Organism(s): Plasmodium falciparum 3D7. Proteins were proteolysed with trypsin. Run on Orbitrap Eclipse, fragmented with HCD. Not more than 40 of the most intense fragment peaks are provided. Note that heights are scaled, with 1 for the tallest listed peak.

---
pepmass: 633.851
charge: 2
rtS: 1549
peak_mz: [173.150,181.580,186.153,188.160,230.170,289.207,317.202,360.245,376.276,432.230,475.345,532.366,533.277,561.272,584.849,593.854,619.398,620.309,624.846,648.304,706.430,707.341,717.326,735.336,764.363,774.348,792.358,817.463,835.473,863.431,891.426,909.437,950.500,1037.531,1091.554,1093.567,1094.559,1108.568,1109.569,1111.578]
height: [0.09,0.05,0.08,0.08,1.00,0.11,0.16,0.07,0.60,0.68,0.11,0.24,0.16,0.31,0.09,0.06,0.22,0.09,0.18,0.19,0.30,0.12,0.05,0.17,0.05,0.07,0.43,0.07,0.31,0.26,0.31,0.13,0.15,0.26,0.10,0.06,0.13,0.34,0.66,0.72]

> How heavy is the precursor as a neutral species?
Multiplying (m/z − 1.00728) by 2 gives a neutral mass of 1265.687 Da.

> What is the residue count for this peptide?
8 residues long.

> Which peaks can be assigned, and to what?
- tag ion, 230.170
- a1, 289.207
- b1, 317.202
- y1, 376.276
- b2, 432.230
- y2, 475.345
- y3, 532.366
- a3, 533.277
- b3, 561.272
- y4, 619.398
- a4, 620.309
- prec-H2O²⁺, 624.846
- b4, 648.304
- y5, 706.430
- a5, 707.341
- b5-H2O, 717.326
- b5, 735.336
- a6, 764.363
- b6-H2O, 774.348
- b6, 792.358
- y6-H2O, 817.463
- y6, 835.473
- a7, 863.431
- b7, 891.426
- y7, 950.500

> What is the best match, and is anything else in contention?
[TMT6plex]-SDESSGVK[TMT6plex]
ID confidence: 99%

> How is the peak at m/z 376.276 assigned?
Ion y1 is the peak at m/z 376.276: the last residue (K), charge 1+.

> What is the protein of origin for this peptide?
Endoplasmic reticulum-resident calcium binding protein (ERC, Q8IIR7), residues 202 to 209.

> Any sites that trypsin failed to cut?
Count: 0.

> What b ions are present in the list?
b1, b2, b3, b4, b5, b6 and b7.